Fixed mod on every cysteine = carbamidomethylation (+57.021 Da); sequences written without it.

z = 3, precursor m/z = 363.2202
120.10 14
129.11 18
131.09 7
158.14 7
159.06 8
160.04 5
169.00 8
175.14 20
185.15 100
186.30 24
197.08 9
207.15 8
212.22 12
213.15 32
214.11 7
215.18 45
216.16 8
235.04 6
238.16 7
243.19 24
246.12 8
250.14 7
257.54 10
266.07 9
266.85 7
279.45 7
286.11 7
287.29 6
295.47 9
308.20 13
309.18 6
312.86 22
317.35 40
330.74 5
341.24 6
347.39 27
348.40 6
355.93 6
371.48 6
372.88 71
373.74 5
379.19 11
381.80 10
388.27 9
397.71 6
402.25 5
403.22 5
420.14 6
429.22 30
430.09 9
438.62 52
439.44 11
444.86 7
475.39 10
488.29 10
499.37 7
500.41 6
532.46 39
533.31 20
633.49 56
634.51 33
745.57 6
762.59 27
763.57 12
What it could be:
  LVLETGKTAR: confident, 99%
Modifications: none
Mass error: -0.9 ppm
Explained intensity: 44%
Bond coverage: 8 of 9
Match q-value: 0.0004
Protein: Polyribonucleotide nucleotidyltransferase (pnp, A9W8P8)
Residues: 16-25
Species: Methylorubrum extorquens
Neutral mass: 1086.639 Da
Residues the ladder does not order: L1-V2
Fragment matches: 175.14 y1; 185.15 a2; 212.22 y6^3; 213.15 b2; 246.12 y2; 308.20 b3-H2O or y6-H2O^2; 317.35 y6^2; 347.39 y3; 371.48 b7^2; 381.80 y7^2; 438.62 y8^2; 475.39 y4; 532.46 y5; 633.49 y6; 762.59 y7; 763.57 y7 M+1

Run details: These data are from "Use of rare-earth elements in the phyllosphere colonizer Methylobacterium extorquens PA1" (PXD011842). Biological source: Methylorubrum extorquens PA1. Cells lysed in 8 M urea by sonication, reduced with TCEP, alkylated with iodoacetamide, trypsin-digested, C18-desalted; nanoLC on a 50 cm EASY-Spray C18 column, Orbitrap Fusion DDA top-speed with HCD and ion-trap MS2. Conditions of this sample: strain: PA1; material: bacterial cells. The peptides come from proteins digested with trypsin. The instrument was Orbitrap Fusion, and the fragmentation method was HCD. MS2 resolution: low (0.5 m/z tolerance).